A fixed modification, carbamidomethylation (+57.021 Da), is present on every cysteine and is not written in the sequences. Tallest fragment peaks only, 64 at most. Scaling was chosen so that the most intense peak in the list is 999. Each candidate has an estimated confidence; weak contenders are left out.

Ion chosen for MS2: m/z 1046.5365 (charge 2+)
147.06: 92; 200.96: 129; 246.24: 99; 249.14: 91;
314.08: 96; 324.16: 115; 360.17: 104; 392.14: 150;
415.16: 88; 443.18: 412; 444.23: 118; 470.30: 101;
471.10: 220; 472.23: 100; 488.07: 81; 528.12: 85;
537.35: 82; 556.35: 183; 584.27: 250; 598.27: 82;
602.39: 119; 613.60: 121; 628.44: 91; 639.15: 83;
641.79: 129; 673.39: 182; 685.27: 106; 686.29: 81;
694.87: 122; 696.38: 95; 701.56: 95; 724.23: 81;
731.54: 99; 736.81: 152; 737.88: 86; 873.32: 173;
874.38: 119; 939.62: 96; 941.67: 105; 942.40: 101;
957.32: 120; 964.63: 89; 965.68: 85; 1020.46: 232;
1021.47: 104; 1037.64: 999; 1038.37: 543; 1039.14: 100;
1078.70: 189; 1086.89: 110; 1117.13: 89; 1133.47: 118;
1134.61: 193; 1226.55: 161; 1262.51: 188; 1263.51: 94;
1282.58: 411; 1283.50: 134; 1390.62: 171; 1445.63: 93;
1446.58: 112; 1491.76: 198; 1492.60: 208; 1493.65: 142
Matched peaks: 1037.64 = precursor-H2O^2 | 1038.37 = precursor-NH3^2 | 584.27 = b5-NH3 or y5-H2O | 1020.46 = y9 | 471.10 = b4-NH3 or y4-H2O | 1492.60 = y13 13C | 1491.76 = y13 | 1262.51 = y11 | 673.39 = y6 | 873.32 = y8 | 1390.62 = y12 | 602.39 = y5 | 874.38 = y8 13C | 1133.47 = y10 | 324.16 = b3-NH3 | 685.27 = b6-NH3 | 1021.47 = y9 13C | 360.17 = y3 | 942.40 = b8-NH3 | 246.24 = y2 | 1263.51 = y11 13C | 147.06 = y1 | 488.07 = b4
Shortlist:
1) QPDFITQELFAEALENVK 99%
Calculated mass: 2091.0524 Da | Precursor mass error: +2.9 ppm | Explained intensity: 47% | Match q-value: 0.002 | Species: Filifactor alocis | Measured neutral mass: 2091.058 Da | Residues whose order the peaks leave open: Q1-F4, A11-E12, L14-E15

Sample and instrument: Source organism: Filifactor alocis. Proteins were subjected to digestion with trypsin. Setup: Orbitrap Fusion, HCD. Fragments were measured at unit resolution, so match them within 0.5 m/z.